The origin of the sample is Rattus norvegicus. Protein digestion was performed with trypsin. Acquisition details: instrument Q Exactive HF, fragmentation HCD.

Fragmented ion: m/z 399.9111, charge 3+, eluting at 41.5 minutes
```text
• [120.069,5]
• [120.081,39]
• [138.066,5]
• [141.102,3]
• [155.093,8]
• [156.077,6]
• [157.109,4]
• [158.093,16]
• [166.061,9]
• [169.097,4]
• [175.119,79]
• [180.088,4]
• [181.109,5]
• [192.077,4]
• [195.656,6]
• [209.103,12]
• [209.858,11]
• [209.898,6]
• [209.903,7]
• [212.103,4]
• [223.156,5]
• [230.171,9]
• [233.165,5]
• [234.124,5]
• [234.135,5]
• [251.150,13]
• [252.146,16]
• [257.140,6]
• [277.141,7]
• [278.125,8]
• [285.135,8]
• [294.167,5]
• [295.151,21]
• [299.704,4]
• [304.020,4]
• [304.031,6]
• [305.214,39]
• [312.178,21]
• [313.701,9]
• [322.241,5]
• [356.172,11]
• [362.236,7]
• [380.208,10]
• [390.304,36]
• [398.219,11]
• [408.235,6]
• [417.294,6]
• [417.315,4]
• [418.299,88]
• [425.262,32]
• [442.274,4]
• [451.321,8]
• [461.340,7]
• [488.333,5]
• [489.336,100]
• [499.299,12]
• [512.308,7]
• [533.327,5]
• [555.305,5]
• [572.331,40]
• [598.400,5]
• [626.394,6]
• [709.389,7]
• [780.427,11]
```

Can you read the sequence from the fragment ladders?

Taking the precursor at m/z 399.9111 with its charge of 3+, we get a neutral mass of 1196.711 Da.

y series from the C-terminal end, starting value H2O + H+ (19.018):
y1 175.119: +156.101 = R
y2 312.178: +137.059 = H
y3 425.262: +113.084 = L/I
y4 572.331: +147.069 = F
y5 709.389: +137.058 = H
y6 780.427: +71.038 = A
Mass difference, last y ion to MH+: 417.29 = L/I with the terminal +304.21

b ladder (N-terminus first), start = proton (1.007):
b1 418.299: +417.292 = L/I with the terminal +304.21
b2 489.336: +71.037 = A
b3 626.394: +137.058 = H

Sequence matched: (tmtpro)-IAHFIHR (theoretical mass 1196.710 Da). Caveat: nothing in these steps tells L from I.

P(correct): 0.99
Explained peaks:
mz,ion
175.119,y_1+
312.178,y_2+
425.262,y_3+
572.331,y_4+
709.389,y_5+
780.427,y_6+
418.299,b_1+
489.336,b_2+
626.394,b_3+
313.701,b_3++
512.308,b_6++
157.109,y_1-H2O+
158.093,y_1-NH3+
294.167,y_2-H2O+
295.151,y_2-NH3+
408.235,y_3-NH3+
555.305,y_4-NH3+
390.304,a_1+
461.340,a_2+
598.400,a_3+
181.109,internal AH-CO
209.103,internal AH
223.156,internal IH-CO
251.150,internal IH
257.140,internal HF-CO
285.135,internal HF
356.172,internal AHF
398.219,internal HFI
120.081,immonium F
305.214,intact tag